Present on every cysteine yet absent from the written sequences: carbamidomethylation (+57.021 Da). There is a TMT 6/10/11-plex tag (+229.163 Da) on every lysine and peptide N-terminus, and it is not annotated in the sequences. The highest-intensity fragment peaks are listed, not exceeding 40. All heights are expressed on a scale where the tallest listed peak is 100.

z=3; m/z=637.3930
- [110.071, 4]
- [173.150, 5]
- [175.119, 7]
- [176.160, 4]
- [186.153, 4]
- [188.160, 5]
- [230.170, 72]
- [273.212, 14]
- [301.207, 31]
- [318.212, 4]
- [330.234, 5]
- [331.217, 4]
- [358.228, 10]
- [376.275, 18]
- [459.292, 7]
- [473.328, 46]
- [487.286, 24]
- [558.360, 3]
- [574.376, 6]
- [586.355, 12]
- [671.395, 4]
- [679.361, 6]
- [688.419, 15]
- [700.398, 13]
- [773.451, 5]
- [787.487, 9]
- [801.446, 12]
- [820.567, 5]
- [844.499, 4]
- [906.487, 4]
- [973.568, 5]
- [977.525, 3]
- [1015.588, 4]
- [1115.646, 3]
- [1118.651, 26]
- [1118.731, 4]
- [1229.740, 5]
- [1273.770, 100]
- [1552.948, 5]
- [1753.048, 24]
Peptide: QYTGINAISKK
Confidence in the match: very likely
Runners-up: none
PTMs: only the fixed ones
Formula: C78[13C]12H151N18[15N]3O23
Mass error: -1.8 ppm
Bonds covered: 7 of 10
Protein: Actin-related protein 3 (ACTR3, P61158)
Protein positions: 255-265
Species: Homo sapiens
Annotation:
376.275  y1 +K
820.567  y3 +SK
1118.731  y6 +NAI
1552.948  y10
358.228  b1 +Q
679.361  b4 +YTG
906.487  b6 +IN
977.525  b7 +A
330.234  a1
230.170  whole tag

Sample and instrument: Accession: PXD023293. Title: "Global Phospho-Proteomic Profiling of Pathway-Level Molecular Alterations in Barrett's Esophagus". This one is from Homo sapiens. Sample details: material: esophageal biopsy; multiplexed: Barrett's esophagus, paired adjacent normal and non-Barrett's control biopsies. The proteins underwent trypsin digestion. Measurements were performed with Q Exactive HF-X as the instrument. Charge deconvolution was applied to those fragments whose charge was readable.